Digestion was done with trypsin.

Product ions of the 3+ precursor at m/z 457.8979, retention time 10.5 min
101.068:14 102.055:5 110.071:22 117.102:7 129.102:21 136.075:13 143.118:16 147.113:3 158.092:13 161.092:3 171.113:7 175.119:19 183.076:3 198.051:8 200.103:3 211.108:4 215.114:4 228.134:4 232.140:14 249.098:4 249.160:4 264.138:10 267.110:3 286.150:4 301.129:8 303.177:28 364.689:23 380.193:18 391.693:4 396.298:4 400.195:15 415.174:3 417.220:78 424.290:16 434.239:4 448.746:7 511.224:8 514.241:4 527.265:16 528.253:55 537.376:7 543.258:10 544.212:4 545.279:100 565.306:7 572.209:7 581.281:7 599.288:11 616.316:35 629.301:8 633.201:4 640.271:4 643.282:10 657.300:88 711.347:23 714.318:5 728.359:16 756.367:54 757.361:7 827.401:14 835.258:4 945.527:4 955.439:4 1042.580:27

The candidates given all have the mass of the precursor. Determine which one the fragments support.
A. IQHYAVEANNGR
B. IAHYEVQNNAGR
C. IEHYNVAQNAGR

(C)

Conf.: near certain
Interpreted peaks: 102.06 E immonium, 110.07 H immonium, 136.08 Y immonium, 143.12 int(VA-CO), 158.09 y1-NH3+, 171.11 int(VA), 175.12 y1+, 200.10 int(AQ), 215.11 y2-NH3+, 232.14 y2+, 249.10 int(EH-H2O), 267.11 int(EH), 286.15 y3-NH3+, 301.13 int(HY), 303.18 y3+, 380.19 b3+, 400.20 y4-NH3+, 415.17 int(HYN), 417.22 y4+, 514.24 int(HYNV), 528.25 y5-NH3+, 543.26 b4+, 544.21 int(EHYN), 545.28 y5+, 599.29 b11++, 616.32 y6+, 629.30 a5+, 640.27 b5-NH3+, 657.30 b5+, 756.37 b6+, 827.40 b7+